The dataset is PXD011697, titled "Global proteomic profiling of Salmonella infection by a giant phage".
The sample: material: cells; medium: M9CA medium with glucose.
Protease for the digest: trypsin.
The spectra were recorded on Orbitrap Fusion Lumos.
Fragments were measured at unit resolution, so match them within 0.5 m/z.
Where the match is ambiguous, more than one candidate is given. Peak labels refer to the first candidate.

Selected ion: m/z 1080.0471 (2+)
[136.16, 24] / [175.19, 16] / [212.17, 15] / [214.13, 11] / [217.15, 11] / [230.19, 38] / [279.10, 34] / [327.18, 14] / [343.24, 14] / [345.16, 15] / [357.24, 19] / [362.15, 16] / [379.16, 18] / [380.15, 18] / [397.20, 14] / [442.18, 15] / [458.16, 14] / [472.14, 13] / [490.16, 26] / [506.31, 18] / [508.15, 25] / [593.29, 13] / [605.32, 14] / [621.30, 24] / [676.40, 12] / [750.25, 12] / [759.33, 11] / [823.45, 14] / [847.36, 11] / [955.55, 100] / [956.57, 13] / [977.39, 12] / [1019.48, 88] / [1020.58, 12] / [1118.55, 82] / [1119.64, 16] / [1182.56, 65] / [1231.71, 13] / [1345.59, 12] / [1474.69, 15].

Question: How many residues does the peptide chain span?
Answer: It has 18 residues.

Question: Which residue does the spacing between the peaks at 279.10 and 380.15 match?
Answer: The residue mass of threonine (T) is 101.05, which matches the gap of 101.05.

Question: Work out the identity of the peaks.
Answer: 175.19 y1, 279.10 b2, 362.15 b3-18, 380.15 b3, 490.16 b4-18, 506.31 y4, 508.15 b4, 593.29 a5, 605.32 y5, 621.30 b5, 676.40 y6, 750.25 b6, 823.45 y7, 847.36 b7-17, 977.39 b8, 1019.48 y9, 1020.58 y9 iso1, 1182.56 y10

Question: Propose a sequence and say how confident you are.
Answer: YDTQIENIYPVFAVAM[+15.9949]LR (99%)

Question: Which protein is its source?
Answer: Uncharacterized protein (SPN3US_0103, G5DEJ6), residues 100 to 117.

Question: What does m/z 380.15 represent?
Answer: m/z 380.15, ion b3, the first 3 residues (YDT), charge 1+.

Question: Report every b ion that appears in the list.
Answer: b2, b3, b4, b5, b6 and b8.